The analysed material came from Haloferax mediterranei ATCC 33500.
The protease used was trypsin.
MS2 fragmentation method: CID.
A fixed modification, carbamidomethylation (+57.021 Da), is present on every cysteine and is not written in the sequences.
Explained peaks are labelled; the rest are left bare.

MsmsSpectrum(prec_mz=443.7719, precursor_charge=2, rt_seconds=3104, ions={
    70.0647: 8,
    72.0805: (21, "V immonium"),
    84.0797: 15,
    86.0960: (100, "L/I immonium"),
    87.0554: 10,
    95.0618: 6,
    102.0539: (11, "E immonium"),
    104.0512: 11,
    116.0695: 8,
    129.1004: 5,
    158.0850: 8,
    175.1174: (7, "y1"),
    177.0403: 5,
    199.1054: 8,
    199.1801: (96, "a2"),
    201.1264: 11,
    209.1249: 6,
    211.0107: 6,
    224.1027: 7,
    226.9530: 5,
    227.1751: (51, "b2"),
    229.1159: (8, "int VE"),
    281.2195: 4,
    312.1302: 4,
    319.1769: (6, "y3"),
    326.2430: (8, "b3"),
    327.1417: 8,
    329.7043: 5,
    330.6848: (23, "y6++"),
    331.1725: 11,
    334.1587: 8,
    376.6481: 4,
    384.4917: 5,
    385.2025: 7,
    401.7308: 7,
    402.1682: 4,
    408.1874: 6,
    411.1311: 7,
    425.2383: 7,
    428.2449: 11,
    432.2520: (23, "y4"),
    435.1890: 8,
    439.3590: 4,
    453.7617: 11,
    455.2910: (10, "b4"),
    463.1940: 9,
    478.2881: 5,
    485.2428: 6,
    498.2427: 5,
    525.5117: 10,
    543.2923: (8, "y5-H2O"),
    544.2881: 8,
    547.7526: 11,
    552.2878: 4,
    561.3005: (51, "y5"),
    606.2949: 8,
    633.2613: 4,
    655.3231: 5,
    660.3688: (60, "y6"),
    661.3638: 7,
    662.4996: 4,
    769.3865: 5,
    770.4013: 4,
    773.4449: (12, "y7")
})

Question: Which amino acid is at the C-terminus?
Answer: Arginine [R].

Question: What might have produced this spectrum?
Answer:
  LLVEIGSR, high, 99%

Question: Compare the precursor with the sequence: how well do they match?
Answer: The theoretical m/z is 443.7715, which gives an error of +1.0 ppm.

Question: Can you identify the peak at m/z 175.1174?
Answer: m/z 175.1174 is due to y1, that is, the last residue (R), charge 1+.

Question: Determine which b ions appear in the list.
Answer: b2, b3 and b4.

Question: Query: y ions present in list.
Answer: y1, y3, y4, y5, y6 and y7.